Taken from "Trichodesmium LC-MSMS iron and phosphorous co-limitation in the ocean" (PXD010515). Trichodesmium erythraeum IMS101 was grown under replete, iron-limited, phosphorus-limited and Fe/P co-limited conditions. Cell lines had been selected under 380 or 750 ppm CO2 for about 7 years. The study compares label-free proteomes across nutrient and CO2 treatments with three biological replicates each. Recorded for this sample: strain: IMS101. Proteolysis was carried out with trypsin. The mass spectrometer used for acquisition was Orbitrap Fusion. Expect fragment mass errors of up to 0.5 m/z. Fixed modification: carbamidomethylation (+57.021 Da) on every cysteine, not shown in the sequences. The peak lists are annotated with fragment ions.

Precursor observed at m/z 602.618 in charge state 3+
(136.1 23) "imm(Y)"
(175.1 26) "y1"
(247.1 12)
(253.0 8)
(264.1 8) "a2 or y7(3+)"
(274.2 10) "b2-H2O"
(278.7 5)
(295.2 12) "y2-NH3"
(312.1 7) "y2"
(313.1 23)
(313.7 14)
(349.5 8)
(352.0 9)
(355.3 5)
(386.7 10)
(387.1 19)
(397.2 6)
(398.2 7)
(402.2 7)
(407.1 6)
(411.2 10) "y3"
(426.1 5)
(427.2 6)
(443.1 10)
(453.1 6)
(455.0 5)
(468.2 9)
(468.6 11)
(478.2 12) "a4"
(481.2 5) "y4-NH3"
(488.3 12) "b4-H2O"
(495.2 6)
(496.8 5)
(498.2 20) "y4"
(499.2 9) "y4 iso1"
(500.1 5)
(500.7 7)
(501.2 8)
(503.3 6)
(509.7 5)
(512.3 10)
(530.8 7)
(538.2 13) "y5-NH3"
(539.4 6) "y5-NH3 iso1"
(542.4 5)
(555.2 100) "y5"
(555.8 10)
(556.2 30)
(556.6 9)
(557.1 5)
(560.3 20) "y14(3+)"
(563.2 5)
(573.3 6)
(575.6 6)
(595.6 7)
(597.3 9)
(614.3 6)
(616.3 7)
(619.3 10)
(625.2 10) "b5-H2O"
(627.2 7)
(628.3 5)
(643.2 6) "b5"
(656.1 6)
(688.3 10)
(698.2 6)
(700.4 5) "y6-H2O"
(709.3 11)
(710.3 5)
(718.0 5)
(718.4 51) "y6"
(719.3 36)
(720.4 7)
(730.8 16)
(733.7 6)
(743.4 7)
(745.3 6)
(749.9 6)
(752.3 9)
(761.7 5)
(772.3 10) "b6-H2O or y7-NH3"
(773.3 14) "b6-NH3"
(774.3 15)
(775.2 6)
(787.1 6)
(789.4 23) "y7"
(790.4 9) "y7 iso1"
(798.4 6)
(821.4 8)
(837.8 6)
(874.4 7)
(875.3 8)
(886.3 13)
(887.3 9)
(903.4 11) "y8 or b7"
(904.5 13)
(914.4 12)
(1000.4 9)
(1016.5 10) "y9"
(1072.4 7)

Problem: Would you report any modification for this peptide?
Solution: Yes. Modification list: oxidation on M6.

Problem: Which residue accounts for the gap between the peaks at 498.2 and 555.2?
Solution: They sit 57.0 apart, and that matches glycine (G) (residue mass 57.0).

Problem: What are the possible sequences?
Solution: QYVDHM(+15.99)LNAYGSVHR
P(correct): 99%